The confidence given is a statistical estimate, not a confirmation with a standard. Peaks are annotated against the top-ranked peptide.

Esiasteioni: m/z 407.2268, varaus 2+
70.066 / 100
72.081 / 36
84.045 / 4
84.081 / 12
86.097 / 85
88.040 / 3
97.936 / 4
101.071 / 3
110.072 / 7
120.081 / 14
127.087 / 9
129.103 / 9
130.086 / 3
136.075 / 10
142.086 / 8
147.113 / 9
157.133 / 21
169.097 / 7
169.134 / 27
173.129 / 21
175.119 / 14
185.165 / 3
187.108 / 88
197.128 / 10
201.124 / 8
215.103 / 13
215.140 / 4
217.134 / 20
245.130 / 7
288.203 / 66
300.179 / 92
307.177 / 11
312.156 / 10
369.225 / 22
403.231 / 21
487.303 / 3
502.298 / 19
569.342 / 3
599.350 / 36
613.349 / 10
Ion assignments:
70.066	P immonium
72.081	V immonium
86.097	L/I immonium
88.040	a1
169.134	int. VP-CO
175.119	y1
187.108	a2
197.128	int. VP
215.103	b2
288.203	y2
300.179	y5 2+
312.156	b3
403.231	y3
502.298	y4
599.350	y5
ID: DVPVDLR (very high, 98%)
PTMs: none
Elemental formula: C35H60N10O12
Monoisotopic mass: 812.4392 Da
Matched intensity: 73%
Backbone bonds with an ion: 5 of 6
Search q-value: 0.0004
Taxon: Nematostella vectensis
Measured neutral mass: 812.439 Da
Order not fixed by the main ion series: D1-V2

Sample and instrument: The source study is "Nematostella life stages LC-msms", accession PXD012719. Species of origin: Nematostella vectensis. Cleaved with trypsin. Fragmentation was carried out by HCD, with Q Exactive as the instrument.